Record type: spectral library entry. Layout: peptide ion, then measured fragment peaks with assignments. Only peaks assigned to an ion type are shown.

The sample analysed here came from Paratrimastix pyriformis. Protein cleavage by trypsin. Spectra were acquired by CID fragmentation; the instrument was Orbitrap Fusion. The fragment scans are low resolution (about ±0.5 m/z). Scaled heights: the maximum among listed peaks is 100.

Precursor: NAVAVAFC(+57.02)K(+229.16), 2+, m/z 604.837
	186.16=3 b2
	257.16=4 a3
	268.12=3 b3-NH3
	285.22=29 b3
	339.33=6 b4-NH3
	356.20=30 b4
	357.03=2 b4 isotope
	376.37=25 y1
	427.27=12 y5++ or a5
	438.27=11 b5-NH3
	455.26=36 b5
	456.16=2 b5 isotope
	462.73=5 y6++
	498.35=3 a6
	509.26=27 b6-NH3
	512.30=20 y7++
	526.27=39 b6
	527.23=3 b6 isotope
	536.28=63 y2
	537.36=4 y2 isotope
	547.81=2 y8++
	595.88=13 p-H2O++
	656.43=24 b7-NH3
	673.41=21 b7
	683.39=85 y3
	754.49=100 y4
	833.45=12 b8
	853.56=32 y5
	854.66=2 y5 isotope
	924.60=53 y6
	1023.61=3 y7
Match confidence: 99%

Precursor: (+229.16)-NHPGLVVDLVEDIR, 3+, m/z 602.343
	175.17=4 y1
	288.32=46 y2
	318.37=22 b4++
	344.20=4 b1
	374.91=47 b5++
	403.28=5 y3
	424.46=70 b6++
	473.99=38 b7++
	481.24=54 b2
	482.24=15 b2 isotope
	531.67=75 b8++
	588.14=50 b9++
	631.32=22 y5
	632.40=9 y5 isotope
	637.29=9 b10++
	663.08=53 y12++
	702.18=15 b11++
	744.37=12 y6
	745.38=5 y6 isotope
	748.38=3 b5
	759.63=100 b12++
	847.51=5 b6
	859.44=31 y7
	860.56=18 y7 isotope
	958.52=24 y8
	1057.65=10 y9
	1058.55=5 y9 isotope
Match confidence: 99%

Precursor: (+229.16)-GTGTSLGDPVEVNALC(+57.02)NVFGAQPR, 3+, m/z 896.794
	272.29=50 y2
	400.29=64 y3
	471.33=13 y4
	528.31=66 y5
	529.31=14 y5 isotope
	671.82=13 b12++
	675.42=63 y6
	676.39=23 y6 isotope
	746.37=19 b6
	764.57=71 b14++
	821.32=14 b15++
	837.92=16 y15++
	888.36=10 y8
	918.45=37 b8
	919.58=14 b8 isotope
	1007.39=87 b18++
	1048.63=18 y9
	1049.50=12 y9 isotope
	1081.54=100 b19++
	1109.89=45 b20++
	1114.72=28 b10
	1123.03=11 y21++
	1145.16=61 b21++
	1209.17=30 b22++
	1342.87=24 b12
	1343.78=13 b12 isotope
	1641.05=20 b15
	1642.02=15 b15 isotope
Match confidence: 99%

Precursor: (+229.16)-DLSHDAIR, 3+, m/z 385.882
	110.11=7 H immonium
	175.19=23 y1
	288.31=7 y2
	306.25=52 y5++
	332.75=26 b4-H2O++
	341.75=27 b4++
	345.29=33 b1
	359.30=42 y3
	360.34=3 y3 isotope
	379.99=93 p-H2O+++
	399.28=50 b5++
	406.29=25 y7++
	434.75=18 b6++
	458.31=17 b2
	474.26=100 y4
	475.37=10 y4 isotope
	527.34=15 b3-H2O
	528.32=2 b3-H2O isotope
	545.31=59 b3
	546.36=4 b3 isotope
	611.32=9 y5
	612.36=4 y5 isotope
Match confidence: 99%